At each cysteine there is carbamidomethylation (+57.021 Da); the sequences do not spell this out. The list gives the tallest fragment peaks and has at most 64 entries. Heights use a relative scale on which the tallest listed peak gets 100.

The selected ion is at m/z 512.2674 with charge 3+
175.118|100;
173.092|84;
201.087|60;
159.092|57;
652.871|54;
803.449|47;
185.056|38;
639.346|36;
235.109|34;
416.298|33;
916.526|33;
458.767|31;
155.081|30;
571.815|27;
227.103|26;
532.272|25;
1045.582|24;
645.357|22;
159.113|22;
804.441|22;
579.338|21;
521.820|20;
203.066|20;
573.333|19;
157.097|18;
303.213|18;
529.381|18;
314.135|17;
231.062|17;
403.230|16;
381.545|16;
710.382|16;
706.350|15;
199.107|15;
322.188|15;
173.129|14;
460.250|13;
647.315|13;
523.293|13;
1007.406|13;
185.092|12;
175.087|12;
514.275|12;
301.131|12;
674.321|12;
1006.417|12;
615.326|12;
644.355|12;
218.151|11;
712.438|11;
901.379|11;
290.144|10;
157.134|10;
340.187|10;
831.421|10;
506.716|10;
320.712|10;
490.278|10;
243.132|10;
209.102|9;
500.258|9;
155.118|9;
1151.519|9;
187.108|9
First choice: DDFDRLDEILKR 0.99
Modified residues: none | Precursor error: +1.1 ppm | Matched intensity: 25% | Source protein: Transcriptional regulator, GntR family (Rmet_5100, Q1LD17) | Observed mass: 1533.780 Da | Stretches of unproven order: R5-E8
Assignments: 175.118 is y1+, 303.213 is y2+, 416.298 is y3+, 529.381 is y4+, 521.820 is y8++, 579.338 is y9++, 652.871 is y10++, 710.382 is y11++, 231.062 is b2+, 1006.417 is b8+, 320.712 is y5-H2O++, 644.355 is y10-NH3++, 203.066 is a2+
Likely co-fragmented peptide: HALPASEWLEIDR (3+), giving 209.102 is b2+, 290.144 is y2+, 322.188 is b3+, 403.230 is y3+, 490.278 is b5+, 532.272 is y4+, 645.357 is y5+, 706.350 is b7+

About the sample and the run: Taxon: Cupriavidus metallidurans CH34. Conditions of this sample: medium: Tris-buffered mineral salt medium with sodium gluconate. enzyme=trypsin. MS2 spectra: HCD, acquired on Orbitrap Exploris 480.